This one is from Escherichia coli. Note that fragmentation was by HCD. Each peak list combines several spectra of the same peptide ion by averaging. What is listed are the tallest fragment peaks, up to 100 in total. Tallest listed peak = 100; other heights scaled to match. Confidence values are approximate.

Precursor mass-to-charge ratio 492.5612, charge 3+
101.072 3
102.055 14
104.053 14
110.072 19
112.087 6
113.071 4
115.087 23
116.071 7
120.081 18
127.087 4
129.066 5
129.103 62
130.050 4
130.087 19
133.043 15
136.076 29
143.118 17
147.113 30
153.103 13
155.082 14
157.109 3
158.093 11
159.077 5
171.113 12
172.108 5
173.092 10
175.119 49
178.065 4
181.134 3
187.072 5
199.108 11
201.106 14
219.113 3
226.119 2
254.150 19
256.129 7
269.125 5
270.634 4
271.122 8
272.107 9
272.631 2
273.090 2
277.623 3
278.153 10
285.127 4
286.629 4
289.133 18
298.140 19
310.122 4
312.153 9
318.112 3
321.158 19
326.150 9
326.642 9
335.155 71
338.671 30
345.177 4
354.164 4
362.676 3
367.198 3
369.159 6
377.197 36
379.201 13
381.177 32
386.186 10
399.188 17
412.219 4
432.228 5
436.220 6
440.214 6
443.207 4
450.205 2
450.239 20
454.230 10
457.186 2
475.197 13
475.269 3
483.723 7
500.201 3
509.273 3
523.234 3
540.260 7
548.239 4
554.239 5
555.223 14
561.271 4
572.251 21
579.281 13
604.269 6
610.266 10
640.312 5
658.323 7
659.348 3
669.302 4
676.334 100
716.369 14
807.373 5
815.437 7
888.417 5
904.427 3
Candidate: C(+57.02)KPGEPMPEATMK
Probability: 99%
Mods: carbamidomethylation on C1; Source protein: Guanosine-inosine kinase (gsk, P0AEW6); Protein positions: 199-211
Interpreted peaks:
  102.06 E immonium
  104.05 M immonium
  127.09 int PG-CO
  129.10 y1-H2O
  130.09 y1-NH3
  133.04 a1
  147.11 y1
  155.08 int PG
  159.08 int GE-CO
  173.09 int AT
  187.07 int GE
  271.12 b2-H2O
  272.11 b2-NH3
  277.62 b5-H2O 2+
  278.15 y2
  286.63 b5 2+
  289.13 b2
  298.14 int PEA
  326.15 b6-H2O 2+
  326.64 b6-NH3 2+
  335.16 b6 2+
  338.67 y6 2+
  369.16 b3-NH3
  379.20 y3
  381.18 int PGEP
  386.19 b3
  399.19 int PEAT
  412.22 int KPGE
  432.23 y4-H2O
  443.21 b4
  450.24 y4
  554.24 b5-H2O
  555.22 b5-NH3
  561.27 y5-H2O
  572.25 b5
  579.28 y5
  658.32 y12 2+
  669.30 b6
  676.33 y6
  807.37 y7
  904.43 y8